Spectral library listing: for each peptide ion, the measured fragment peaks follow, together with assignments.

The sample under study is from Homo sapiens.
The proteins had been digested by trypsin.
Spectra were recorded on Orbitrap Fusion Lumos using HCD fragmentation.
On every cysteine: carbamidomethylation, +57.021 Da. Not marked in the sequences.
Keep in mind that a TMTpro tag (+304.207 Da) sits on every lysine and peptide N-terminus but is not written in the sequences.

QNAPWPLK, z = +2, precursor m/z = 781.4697
	m/z: 136.076; Int: 0.232
	m/z: 175.118; Int: 0.120
	m/z: 178.408; Int: 1.000
	m/z: 212.102; Int: 0.088
	m/z: 230.170; Int: 0.185
	m/z: 233.180; Int: 0.076
	m/z: 305.214; Int: 0.149 = tag ion
	m/z: 347.171; Int: 0.123
	m/z: 388.251; Int: 0.088
	m/z: 389.214; Int: 0.123
	m/z: 397.740; Int: 0.073
	m/z: 406.262; Int: 0.258
	m/z: 433.273; Int: 0.187 = b1
	m/z: 451.320; Int: 0.391 = y1
	m/z: 547.316; Int: 0.348 = b2
	m/z: 590.358; Int: 0.182 = a3
	m/z: 607.290; Int: 0.086
	m/z: 618.353; Int: 0.550 = b3
	m/z: 658.315; Int: 0.296
	m/z: 661.457; Int: 0.855 = y3
	m/z: 692.379; Int: 0.080
	m/z: 720.373; Int: 0.086
	m/z: 773.459; Int: 0.155
	m/z: 847.536; Int: 0.073 = y4
	m/z: 873.489; Int: 0.112 = a5
	m/z: 874.493; Int: 0.146
	m/z: 901.485; Int: 0.238 = b5
	m/z: 902.488; Int: 0.289
	m/z: 935.422; Int: 0.162
	m/z: 944.589; Int: 0.247 = y5
	m/z: 945.593; Int: 0.448
	m/z: 1016.629; Int: 0.084
	m/z: 1032.474; Int: 0.242
	m/z: 1112.624; Int: 0.100
	m/z: 1130.671; Int: 0.072
	m/z: 1401.803; Int: 0.229
	m/z: 1402.801; Int: 0.234
	m/z: 1405.814; Int: 0.132
	m/z: 1406.817; Int: 0.139
	m/z: 1407.820; Int: 0.203
Estimated confidence: 0.99